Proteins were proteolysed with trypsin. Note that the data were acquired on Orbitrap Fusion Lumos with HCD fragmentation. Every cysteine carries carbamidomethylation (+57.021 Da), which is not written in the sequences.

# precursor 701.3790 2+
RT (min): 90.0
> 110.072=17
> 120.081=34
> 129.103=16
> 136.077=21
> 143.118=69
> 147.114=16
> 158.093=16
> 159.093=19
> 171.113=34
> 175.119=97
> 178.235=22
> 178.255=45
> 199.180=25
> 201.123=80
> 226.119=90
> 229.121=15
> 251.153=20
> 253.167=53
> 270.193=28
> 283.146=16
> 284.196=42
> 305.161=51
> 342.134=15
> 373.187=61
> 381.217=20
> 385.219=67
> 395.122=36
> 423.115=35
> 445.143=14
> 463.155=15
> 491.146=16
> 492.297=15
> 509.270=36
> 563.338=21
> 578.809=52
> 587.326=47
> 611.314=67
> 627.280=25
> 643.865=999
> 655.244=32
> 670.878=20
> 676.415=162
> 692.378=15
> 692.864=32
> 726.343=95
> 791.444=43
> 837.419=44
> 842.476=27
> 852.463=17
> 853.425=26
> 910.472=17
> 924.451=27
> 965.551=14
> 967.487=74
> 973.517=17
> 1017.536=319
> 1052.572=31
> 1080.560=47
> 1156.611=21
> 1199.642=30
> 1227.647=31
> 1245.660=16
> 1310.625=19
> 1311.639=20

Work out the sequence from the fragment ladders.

The precursor m/z of 701.3790 at charge 2+ translates to a neutral mass of 1400.743 Da.

Start at 19.018 (water plus a proton) and follow the y series from the C-terminus:
y1 175.119: +156.101 = R
y 492.297: +317.178 = an unassigned stretch
y 563.338: +71.041 = A
y 676.415: +113.077 = L/I
y 791.444: +115.029 = D
y 1017.536: +226.092 = a gap consistent with E + P
The whole peptide (MH+) lies 384.21 above the last y ion, matching an unassigned stretch

Take a proton (1.007) as the start and read the b series from the N-terminus:
b2 229.121: +228.114 = a gap consistent with D + L/I, or E + V
b3 385.219: +156.098 = R
b5 611.314: +226.095 = a gap consistent with E + P
b6 726.343: +115.029 = D
b8 910.472: +184.129 = a gap consistent with A + L/I
b9 967.487: +57.015 = G
b10 1080.560: +113.073 = L/I
b11 1227.647: +147.087 = F
Beyond the last b ion, up to the whole peptide (MH+, less water): 156.09 = R

These singly charged ions give only part of the sequence: <228.114>R<226.095>DLAGLFR. Read L as L or I.

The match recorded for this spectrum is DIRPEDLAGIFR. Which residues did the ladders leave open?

228.114 Da is DI, whose residues add up to 228.111.
226.095 Da is PE, whose residues add up to 226.095.
The whole peptide comes to 1400.741 Da, against 1400.743 measured.

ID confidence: very high
Peak labels: 175.119 (y1 +R); 492.297 (y4 +GIF); 563.338 (y5 +A); 676.415 (y6 +L); 791.444 (y7 +D); 1017.536 (y9 +PE); 509.270 (y9(2+)); 587.326 (y10(2+) +R); 643.865 (y11(2+) +I); 229.121 (b2 +DI); 385.219 (b3 +R); 611.314 (b5 +PE); 726.343 (b6 +D); 910.472 (b8 +LA); 967.487 (b9 +G); 1080.560 (b10 +I); 1227.647 (b11 +F); 158.093 (y1-NH3); 305.161 (y2-NH3); 1156.611 (y10-NH3); 578.809 (y10-NH3(2+)); 201.123 (a2); 1052.572 (a10); 1199.642 (a11); 692.378 (p-H2O(2+)); 692.864 (p-NH3(2+)); 270.193 (int IR); 120.081 (immonium F)
Probably co-isolated: GILIGISHGETVSPLMDSFK, charge 3, m/z 701.04; its peaks: 147.114 (y1); 171.113 (b2); 284.196 (b3); 627.280 (y5); 837.419 (y7); 924.451 (y8); 1310.625 (y12)